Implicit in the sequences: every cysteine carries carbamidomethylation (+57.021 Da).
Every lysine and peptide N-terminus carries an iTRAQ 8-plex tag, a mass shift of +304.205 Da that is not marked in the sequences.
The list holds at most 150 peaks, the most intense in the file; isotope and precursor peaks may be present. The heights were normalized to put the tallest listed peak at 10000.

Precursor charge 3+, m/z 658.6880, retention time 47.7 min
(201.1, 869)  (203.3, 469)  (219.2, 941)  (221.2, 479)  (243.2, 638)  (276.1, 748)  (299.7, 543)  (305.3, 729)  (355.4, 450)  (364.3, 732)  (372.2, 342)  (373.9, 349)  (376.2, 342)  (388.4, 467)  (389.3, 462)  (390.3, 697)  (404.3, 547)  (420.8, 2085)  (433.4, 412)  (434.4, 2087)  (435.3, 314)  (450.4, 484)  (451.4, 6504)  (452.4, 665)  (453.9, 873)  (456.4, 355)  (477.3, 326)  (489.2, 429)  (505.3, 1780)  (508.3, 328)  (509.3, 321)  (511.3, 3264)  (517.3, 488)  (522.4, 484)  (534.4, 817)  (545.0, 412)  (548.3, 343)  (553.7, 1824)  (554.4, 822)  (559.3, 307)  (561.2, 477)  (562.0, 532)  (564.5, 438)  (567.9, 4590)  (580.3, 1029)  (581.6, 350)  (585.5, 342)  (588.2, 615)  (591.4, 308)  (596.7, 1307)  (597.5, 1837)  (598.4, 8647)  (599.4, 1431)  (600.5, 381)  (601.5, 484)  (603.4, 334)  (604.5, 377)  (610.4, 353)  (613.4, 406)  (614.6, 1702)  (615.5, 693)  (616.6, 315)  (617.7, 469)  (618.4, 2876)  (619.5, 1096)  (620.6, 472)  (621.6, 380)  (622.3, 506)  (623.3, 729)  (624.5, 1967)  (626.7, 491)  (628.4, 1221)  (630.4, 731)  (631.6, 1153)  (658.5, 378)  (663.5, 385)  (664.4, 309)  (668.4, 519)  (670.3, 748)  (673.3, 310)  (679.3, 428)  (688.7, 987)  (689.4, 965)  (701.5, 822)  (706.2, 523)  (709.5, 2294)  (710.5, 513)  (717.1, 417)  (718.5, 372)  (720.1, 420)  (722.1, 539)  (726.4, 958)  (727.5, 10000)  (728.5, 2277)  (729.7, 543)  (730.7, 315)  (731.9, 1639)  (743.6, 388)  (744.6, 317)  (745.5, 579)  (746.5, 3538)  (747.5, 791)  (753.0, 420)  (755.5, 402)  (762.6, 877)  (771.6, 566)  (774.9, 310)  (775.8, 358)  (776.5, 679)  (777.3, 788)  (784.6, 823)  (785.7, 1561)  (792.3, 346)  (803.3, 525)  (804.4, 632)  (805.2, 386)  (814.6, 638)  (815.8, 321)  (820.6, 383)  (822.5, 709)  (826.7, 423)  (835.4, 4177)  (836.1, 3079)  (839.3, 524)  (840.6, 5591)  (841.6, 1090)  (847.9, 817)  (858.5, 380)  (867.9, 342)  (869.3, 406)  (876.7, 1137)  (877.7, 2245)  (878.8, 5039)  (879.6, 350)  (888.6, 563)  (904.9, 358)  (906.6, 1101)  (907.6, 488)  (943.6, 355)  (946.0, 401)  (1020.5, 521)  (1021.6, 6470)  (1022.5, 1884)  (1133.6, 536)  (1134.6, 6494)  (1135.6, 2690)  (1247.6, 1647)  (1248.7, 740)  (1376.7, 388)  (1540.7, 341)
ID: EALQCDILEM[+15.9949]K
Match confidence: very strong
Alternative assignments: nothing close
Mods: oxidation on M10
Chemical formula: C70[13C]14H144N20[15N]2O27S2
Calculated monoisotopic mass: 1973.0423 Da
Precursor mass error: -0.1 ppm
Share of listed intensity explained: 52%
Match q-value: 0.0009
From protein: GRIP and coiled-coil domain-containing protein 2 (Gcc2, D3ZZL9)
Fragment ions:
y1	451.4
y2	598.4
y3	727.5
y4	840.6
y4++	420.8
b2	505.3
b3	618.4
b4	746.5
b5	906.6
b5++	453.9
b6	1021.6
b6++	511.3
b7	1134.6
b7++	567.9
b8	1247.6
b8++	624.5
b9	1376.7
b9++	688.7
y1-H2O	433.4
y3-H2O	709.5
y4-H2O	822.5
y9-H2O++	726.4
b5-H2O	888.6
b1 or y1-NH3	434.4
b10++ or y10-NH3++	762.6
y1 13C	452.4
y2 13C	599.4
b3 13C	619.5
b4 13C	747.5
y4 13C	841.6
b5 13C	907.6
b6 13C	1022.5
b7 13C	1135.6
b8 13C	1248.7

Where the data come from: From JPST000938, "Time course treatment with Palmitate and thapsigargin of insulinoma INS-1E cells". Sample: Rattus rattus. Conditions of this sample: material: INS-1E insulinoma cells; strain: INS-1E. Protein cleavage by trypsin. Tandem mass spectra were obtained on LTQ Orbitrap Velos by means of CID fragmentation. Fragment m/z values are accurate only to about 0.5.